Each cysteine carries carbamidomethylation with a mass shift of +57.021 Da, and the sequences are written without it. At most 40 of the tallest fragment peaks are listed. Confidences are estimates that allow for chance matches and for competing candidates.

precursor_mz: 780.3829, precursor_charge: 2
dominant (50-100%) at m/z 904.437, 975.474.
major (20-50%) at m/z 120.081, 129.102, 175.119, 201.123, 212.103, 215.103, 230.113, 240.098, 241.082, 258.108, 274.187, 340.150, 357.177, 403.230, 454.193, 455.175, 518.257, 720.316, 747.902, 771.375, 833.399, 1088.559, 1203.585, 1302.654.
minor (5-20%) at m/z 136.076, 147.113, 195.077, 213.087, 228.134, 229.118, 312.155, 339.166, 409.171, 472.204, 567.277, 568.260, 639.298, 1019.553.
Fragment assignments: 975.474 y9 | 904.437 y8 | 454.193 b4-H2O | 258.108 b2 | 720.316 y6 | 455.175 b4-NH3 | 833.399 y7 | 240.098 b2-H2O | 175.119 y1 | 1203.585 y11 | 230.113 a2 | 274.187 y2 | 340.150 b3-NH3 | 518.257 y4 | 215.103 internal VD | 1088.559 y10 | 403.230 y3 | 201.123 internal LS | 357.177 b3 | 1302.654 y12 | 241.082 b2-NH3 | 771.375 parent-H2O^2 | 339.166 b3-H2O | 568.260 b5-NH3 | 472.204 b4 | 229.118 internal EV | 567.277 b5-H2O | 639.298 b6-NH3
Candidate sequences:
1. QEVDIAALSDDEVR: firm, 99%
Matched intensity: 81%
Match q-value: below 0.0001
Protein match: DNA-directed RNA polymerase subunit beta (rpoB, B6ENR3)
Species: Aliivibrio salmonicida
Neutral mass: 1558.751 Da

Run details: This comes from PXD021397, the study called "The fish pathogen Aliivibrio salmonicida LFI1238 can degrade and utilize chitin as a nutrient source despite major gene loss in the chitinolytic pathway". The sample derives from Aliivibrio salmonicida LFI1238. Experimental condition: strain: LFI1238; medium: minimal medium with 1% beta-chitin as sole carbon source; time: mid-exponential phase. Cleavage enzyme: trypsin. MS2 spectra: HCD, acquired on Q Exactive.